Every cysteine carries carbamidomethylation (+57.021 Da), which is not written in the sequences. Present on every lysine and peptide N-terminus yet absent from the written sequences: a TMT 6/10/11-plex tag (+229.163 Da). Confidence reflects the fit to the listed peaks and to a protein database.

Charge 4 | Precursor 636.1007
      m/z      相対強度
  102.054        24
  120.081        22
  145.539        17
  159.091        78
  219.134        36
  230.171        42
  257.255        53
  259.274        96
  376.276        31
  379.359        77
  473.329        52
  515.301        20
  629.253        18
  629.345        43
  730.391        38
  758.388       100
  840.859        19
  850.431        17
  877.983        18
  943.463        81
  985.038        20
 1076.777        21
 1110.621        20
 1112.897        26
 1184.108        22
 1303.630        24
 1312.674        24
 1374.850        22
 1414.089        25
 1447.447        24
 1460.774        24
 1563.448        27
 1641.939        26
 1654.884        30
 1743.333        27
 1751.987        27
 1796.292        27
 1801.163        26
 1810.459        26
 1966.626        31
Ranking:
#1 LDGNEANWQQLEATLRPK (confidence 90%)
Modifications: only the fixed ones
Molecular formula: C106[13C]8H183N29[15N]2O34
Theoretical neutral mass: 2540.3753 Da
Error: -0.6 ppm
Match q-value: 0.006
From protein: Methyltransferase (MGAL_10B032169, A0A8B6D8H7)
Location: 79-96
Order not fixed by the main ion series: L1-G3, A6-N7, W8-R16
Fragment assignments: 102.054: immonium E; 159.091: immonium W; 230.171: intact tag; 376.276: y1; 473.329: y2; 515.301: b3; 629.345: b4; 730.391: a5; 758.388: b5; 943.463: b7

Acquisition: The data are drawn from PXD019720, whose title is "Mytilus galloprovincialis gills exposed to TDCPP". In terms of species, the sample is from Mytilus galloprovincialis. Sample conditions: run type: fraction series; material: gills; mixed conditions: control, solvent control (acetone) and TDCPP 10 µg/L at 7 and 28 days; extract: high pH reversed-phase peptide fraction; fraction: fraction 6. The proteins were cleaved with trypsin. Instrument | LTQ Orbitrap Elite.